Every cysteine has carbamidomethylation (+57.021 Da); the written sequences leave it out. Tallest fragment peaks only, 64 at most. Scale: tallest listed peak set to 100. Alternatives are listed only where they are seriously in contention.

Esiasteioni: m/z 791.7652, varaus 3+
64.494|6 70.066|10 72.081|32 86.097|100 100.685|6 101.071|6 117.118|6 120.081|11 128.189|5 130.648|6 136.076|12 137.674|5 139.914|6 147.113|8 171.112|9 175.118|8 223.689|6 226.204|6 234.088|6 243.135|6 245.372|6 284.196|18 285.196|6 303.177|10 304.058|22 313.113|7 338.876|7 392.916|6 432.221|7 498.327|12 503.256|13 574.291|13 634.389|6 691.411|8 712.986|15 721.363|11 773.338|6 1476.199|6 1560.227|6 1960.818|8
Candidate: VAIITGAGSGIGLETALQFAAEGAR
Confidence: 0.90
Elemental formula: C104H173N29O34
Mass error: +1.6 ppm
Explained intensity: 57%
Backbone bonds with an ion: 9 of 24
Protein: Short-chain dehydrogenase (CNAG_06764, J9VI22)
Protein's organism: Cryptococcus neoformans
Observed mass: 2372.274 Da
Stretches of unproven order: V1-A2, I4-T5, G6-Q18, G23-A24
Assigned peaks:
64.494|6 [none] 70.066|10 [none] 72.081|32 [imm V] 86.097|100 [imm L/I] 100.685|6 [none] 101.071|6 [imm Q] 117.118|6 [none] 120.081|11 [imm F] 128.189|5 [none] 130.648|6 [none] 136.076|12 [none] 137.674|5 [none] 139.914|6 [none] 147.113|8 [none] 171.112|9 [b2] 175.118|8 [y1] 223.689|6 [none] 226.204|6 [none] 234.088|6 [none] 243.135|6 [int(LE)] 245.372|6 [none] 284.196|18 [b3] 285.196|6 [none] 303.177|10 [y3] 304.058|22 [none] 313.113|7 [none] 338.876|7 [none] 392.916|6 [none] 432.221|7 [y4] 498.327|12 [b5] 503.256|13 [y5] 574.291|13 [y6] 634.389|6 [none] 691.411|8 [none] 712.986|15 [none] 721.363|11 [y7] 773.338|6 [none] 1476.199|6 [none] 1560.227|6 [none] 1960.818|8 [none]

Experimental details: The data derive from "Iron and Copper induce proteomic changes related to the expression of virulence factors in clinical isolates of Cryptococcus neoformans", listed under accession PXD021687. Material from Cryptococcus neoformans VNI was analysed. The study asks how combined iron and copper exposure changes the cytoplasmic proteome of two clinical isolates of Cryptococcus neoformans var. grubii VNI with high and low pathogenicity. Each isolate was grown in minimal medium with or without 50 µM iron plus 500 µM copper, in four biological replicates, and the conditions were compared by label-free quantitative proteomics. Sample conditions: strain: clinical isolate 2807 (VNI); material: cytoplasmic protein extract of yeast cells; medium: minimal medium. Proteins were subjected to digestion with trypsin. Note that the instrument was Q Exactive HF.